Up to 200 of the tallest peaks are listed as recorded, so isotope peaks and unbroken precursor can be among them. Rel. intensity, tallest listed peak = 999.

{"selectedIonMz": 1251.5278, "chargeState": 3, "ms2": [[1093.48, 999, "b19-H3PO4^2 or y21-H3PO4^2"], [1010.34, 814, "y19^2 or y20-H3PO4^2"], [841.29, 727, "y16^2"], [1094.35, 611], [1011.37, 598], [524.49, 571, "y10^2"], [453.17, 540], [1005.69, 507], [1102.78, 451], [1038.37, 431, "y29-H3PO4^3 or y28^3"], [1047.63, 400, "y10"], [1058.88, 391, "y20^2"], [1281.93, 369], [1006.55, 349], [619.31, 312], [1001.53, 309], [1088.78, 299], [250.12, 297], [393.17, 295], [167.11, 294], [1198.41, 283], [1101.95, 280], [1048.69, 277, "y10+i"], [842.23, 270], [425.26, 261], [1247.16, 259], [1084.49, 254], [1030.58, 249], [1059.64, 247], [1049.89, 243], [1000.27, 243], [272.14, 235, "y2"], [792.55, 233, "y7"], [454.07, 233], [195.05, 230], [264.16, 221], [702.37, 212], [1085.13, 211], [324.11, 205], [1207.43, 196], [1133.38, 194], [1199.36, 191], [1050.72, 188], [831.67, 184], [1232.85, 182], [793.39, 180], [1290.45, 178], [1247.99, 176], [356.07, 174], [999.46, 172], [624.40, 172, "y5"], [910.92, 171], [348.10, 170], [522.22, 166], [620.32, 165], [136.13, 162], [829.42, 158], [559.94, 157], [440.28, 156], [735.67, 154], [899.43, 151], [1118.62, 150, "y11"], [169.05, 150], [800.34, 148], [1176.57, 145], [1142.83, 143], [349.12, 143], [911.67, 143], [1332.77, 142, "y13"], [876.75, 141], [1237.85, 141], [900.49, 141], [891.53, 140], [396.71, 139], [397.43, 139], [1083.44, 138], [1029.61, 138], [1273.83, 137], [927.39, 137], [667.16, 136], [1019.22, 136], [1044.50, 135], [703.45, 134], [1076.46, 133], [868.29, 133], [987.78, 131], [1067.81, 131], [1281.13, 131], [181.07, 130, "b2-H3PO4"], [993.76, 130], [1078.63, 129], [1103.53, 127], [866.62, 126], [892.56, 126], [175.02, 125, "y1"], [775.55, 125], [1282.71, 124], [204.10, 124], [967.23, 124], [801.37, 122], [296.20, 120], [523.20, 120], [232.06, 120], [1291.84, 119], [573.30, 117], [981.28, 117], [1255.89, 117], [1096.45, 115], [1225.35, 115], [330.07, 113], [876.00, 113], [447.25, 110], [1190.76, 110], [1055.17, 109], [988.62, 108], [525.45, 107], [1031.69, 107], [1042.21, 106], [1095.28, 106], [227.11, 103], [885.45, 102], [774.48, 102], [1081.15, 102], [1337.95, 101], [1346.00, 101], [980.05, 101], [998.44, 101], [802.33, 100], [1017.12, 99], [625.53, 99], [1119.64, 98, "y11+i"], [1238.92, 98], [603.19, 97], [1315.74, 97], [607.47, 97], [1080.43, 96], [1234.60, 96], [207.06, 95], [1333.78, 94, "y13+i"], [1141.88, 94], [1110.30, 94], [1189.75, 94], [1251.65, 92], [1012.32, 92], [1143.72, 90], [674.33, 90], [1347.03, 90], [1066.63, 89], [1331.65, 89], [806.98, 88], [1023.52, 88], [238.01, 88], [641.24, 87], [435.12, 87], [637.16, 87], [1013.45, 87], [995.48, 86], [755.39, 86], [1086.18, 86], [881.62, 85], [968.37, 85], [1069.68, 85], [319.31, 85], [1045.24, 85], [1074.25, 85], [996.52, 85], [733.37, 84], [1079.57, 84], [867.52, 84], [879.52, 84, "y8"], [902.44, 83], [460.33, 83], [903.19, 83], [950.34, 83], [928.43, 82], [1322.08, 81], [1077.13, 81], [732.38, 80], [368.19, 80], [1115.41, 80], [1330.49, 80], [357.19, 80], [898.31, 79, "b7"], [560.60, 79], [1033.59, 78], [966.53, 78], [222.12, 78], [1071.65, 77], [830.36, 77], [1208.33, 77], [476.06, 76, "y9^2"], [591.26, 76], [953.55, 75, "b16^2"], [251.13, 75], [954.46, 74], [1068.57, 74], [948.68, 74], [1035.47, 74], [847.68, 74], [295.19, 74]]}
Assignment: T(ph)PS(ph)PPEEPS(ph)PLPS(ph)PTAS(ph)PNHTLAPASPAPVRPR 70%; T(ph)PS(ph)PPEEPS(ph)PLPSPT(ph)AS(ph)PNHTLAPASPAPVRPR 20%
Too few site-determining ions to place the modification firmly.
Source protein: Amphiphysin (Amph, Q7TQF7) | Location: 260-292 | Taxon: Mus musculus | Measured neutral mass: 3751.562 Da

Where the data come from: The sample analysed here came from Mus musculus. Run on Orbitrap Fusion Lumos. Fragment tolerance: 0.5 m/z.